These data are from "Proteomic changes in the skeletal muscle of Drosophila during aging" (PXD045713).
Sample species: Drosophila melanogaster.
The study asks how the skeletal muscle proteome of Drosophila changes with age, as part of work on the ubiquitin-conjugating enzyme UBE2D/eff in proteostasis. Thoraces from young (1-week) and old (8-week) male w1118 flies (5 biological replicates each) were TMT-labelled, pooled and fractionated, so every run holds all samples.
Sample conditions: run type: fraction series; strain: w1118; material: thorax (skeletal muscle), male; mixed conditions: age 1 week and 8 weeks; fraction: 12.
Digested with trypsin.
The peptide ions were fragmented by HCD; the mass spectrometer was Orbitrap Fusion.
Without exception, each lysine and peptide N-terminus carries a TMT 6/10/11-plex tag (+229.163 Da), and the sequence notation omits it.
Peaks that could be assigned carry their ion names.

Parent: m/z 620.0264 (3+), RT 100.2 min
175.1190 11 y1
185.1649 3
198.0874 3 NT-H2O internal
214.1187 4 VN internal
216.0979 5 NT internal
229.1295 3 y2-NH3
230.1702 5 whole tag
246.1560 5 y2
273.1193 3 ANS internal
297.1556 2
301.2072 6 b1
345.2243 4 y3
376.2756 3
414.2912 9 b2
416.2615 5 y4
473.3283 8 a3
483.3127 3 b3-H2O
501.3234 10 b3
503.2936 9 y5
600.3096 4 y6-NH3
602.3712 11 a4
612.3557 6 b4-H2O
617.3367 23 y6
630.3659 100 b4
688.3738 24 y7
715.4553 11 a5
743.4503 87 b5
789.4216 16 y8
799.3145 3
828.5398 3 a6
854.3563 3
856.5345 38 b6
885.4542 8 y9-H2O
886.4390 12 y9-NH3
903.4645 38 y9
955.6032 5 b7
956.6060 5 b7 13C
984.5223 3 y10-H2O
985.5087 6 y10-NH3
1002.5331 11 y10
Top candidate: ALSEILVNTANSAVAR
Confidence: secure, 99%
Mods: only the fixed ones
Molecular formula: C77[13C]4H141N22[15N]O26
Calculated monoisotopic mass: 1857.0523 Da
Precursor mass error: +2.7 ppm
Explained intensity: 97%
Bonds covered: 15 of 15
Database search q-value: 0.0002
Observed mass: 1857.057 Da
Residues whose order the peaks leave open: none